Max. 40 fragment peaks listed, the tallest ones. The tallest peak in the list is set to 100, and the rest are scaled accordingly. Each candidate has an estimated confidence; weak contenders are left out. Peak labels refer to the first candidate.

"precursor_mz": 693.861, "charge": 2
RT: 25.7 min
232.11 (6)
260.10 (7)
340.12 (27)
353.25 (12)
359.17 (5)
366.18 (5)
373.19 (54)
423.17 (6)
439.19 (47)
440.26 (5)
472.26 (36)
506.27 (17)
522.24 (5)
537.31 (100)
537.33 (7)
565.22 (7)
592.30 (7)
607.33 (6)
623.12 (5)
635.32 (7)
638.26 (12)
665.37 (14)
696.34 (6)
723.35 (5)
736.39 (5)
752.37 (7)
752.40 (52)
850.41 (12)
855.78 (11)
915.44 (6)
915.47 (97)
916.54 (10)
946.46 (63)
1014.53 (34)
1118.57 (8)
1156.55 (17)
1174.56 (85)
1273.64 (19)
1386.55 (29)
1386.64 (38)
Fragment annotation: 537.31: y5; 915.47: y8; 1174.56: y10; 373.19: b3; 752.40: y7; 472.26: b4; 1014.53: y9; 1273.64: y11; 1156.55: y10-H2O; 665.37: y6; 850.41: b7; 635.32: b5; 260.10: internal-VC[Carbamidomethyl]; 607.33: a5; 440.26: y4; 522.24: internal-VC[Carbamidomethyl]VY
Best hit: IVC[Carbamidomethyl]VYSQPPAPR, almost certain, 99%
Modified residues: carbamidomethylation on C3; Molecular formula: C62H99N17O17S; Intensity explained: 61%; Bonds covered: 8 of 11; Protein match: Methionyl-tRNA formyltransferase (fmt, B8GYF1); Taxon: Caulobacter vibrioides; Peptide ends: one end was not made by the enzyme; Order taken from the database: P9-R12

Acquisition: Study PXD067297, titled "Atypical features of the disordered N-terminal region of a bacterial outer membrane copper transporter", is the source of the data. Material from Caulobacter vibrioides NA1000 was analysed. Conditions of this sample: strain: NA1000; medium: PYE. Digestion protease: trypsin. The experiment used timsTOF Pro as its mass spectrometer.